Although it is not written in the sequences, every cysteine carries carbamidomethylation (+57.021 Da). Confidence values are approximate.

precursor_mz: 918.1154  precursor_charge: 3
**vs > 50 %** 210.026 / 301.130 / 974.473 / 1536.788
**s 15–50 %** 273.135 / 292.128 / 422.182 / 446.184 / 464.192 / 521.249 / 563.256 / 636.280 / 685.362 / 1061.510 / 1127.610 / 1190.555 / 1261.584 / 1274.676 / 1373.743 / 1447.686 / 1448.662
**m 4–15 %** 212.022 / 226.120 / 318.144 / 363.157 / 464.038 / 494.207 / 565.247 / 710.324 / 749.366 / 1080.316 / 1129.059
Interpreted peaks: y3 +CSR = 422.18 | y4 +V = 521.25 | y6 +EV = 749.37 | y8 +PQ = 974.47 | y9 +S = 1061.51 | y10 +E = 1190.56 | y11 +A = 1261.58 | y13 +SV = 1447.69 | b3 +SGF = 292.13 | b5 +MA = 494.21 | b6 +A = 565.25 | b7 +A = 636.28
Top candidate: SGFMAAAPITSTAVSVAESPQEVVCSR
How sure: 90%
Precursor error: +1.3 ppm
Bond coverage: 12 of 26
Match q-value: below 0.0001
Protein match: Uncharacterized protein (LtaPh_2009600, A0A640KKF8)
Location: 380-406
Taxon: Leishmania tarentolae
Probably co-isolated: HYYVFSILEPNIEGR/2 at m/z 918.97, with b2 = 301.13 | b3 = 464.19 | y6 = 685.36 | y10 = 1127.61 | y11 = 1274.68 | y12 = 1373.74

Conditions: Organisms in this study: Leishmania tarentolae and Trypanosoma cruzi cruzi. Protease used: trypsin. Instrument | Q Exactive.